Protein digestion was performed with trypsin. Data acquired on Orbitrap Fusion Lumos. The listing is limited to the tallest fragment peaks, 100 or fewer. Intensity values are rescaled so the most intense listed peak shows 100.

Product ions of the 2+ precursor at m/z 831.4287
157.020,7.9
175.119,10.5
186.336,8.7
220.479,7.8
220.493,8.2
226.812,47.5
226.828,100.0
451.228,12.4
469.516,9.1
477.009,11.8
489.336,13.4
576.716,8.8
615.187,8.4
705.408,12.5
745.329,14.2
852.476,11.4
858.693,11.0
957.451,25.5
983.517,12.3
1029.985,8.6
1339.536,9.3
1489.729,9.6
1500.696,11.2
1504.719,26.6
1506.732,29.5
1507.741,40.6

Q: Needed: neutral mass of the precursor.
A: (m/z − 1.00728) × 2 = 1660.843 Da.

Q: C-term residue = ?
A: Residue: arginine (R).

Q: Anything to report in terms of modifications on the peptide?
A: Yes. Modification(s): a TMTpro tag on the N-terminus.

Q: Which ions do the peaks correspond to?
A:
175.119: y1 +R
451.228: y3 +FE
957.451: y7
489.336: b2 +(+304.21)-AL
705.408: b4 +TD
852.476: b5 +F
983.517: b6 +M

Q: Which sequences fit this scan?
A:
#1 (+304.21)-ALTDFMVEFER: 99%

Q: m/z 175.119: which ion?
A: m/z 175.119 is assigned as y1, that is, the last residue (R), charge 1+.

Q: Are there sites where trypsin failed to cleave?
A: No site was missed.